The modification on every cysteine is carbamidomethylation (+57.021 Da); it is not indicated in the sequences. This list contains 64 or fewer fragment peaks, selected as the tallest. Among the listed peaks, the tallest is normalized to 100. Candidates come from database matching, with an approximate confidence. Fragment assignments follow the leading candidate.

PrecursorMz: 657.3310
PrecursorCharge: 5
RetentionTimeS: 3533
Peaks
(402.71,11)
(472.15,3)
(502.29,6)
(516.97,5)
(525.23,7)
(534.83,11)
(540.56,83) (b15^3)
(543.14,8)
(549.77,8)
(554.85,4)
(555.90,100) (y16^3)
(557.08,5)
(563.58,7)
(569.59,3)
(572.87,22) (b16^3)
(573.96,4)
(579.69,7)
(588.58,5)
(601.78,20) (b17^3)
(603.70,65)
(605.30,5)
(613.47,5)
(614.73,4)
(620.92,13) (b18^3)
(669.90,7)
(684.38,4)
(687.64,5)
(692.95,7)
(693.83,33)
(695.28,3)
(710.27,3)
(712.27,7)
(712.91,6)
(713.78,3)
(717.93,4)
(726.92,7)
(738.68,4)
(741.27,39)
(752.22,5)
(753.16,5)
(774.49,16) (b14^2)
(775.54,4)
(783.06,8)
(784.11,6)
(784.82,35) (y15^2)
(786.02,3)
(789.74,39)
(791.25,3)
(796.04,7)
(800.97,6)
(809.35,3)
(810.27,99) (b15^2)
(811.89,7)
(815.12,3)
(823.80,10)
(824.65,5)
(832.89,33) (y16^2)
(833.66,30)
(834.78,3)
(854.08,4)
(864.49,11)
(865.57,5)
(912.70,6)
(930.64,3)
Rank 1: DAGYRRAEKKDEGAAPSGFAPSFRGGFGRPQ [90%]
Elemental formula: C143H216N46O44
Explained intensity: 46%
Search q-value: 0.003
Taxon: Schizosaccharomyces pombe
Neutral mass: 3281.619 Da

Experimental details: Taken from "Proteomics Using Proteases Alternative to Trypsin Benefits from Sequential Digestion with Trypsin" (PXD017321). The origin of the sample is Schizosaccharomyces pombe OY26. MS/MS on LTQ Orbitrap Elite, fragmentation by CID. Fragment tolerance: 0.5 m/z.